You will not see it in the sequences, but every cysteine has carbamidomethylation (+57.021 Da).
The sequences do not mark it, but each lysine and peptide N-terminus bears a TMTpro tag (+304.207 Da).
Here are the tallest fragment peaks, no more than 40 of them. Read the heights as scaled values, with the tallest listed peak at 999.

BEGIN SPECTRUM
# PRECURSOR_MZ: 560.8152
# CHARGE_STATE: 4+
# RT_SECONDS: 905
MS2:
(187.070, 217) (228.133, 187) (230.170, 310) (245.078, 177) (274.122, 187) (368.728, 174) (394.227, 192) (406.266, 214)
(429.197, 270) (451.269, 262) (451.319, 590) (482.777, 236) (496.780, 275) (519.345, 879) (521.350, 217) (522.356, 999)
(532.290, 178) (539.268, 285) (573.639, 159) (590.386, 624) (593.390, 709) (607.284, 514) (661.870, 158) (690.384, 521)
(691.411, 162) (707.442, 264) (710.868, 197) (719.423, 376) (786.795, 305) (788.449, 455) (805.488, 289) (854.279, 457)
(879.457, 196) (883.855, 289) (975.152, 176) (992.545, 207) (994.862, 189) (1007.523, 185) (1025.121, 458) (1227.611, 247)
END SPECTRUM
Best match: TIAECLADELINAAK, confident, 99%
Mods: only the fixed ones | Formula: C85[13C]14H168N20[15N]4O31S | Theoretical neutral mass: 2239.2379 Da | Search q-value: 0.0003 | Taxon: Homo sapiens | Neutral mass: 2239.232 Da
Peak labels:
b1: 406.266
int. LADE: 429.197
y1: 451.319
b2: 519.345
y2: 522.356
b3: 590.386
y3: 593.390
y4: 707.442
b4: 719.423
b5: 879.457
b6: 992.545

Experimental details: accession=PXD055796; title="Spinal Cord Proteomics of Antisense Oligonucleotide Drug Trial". organism=Homo sapiens. The sample: run type: fraction series; material: spinal cord tissue; extract: high-pH reversed-phase peptide fraction; fraction: 87. Digest: trypsin. Peptides were fragmented with HCD and the spectra were recorded on Orbitrap Astral.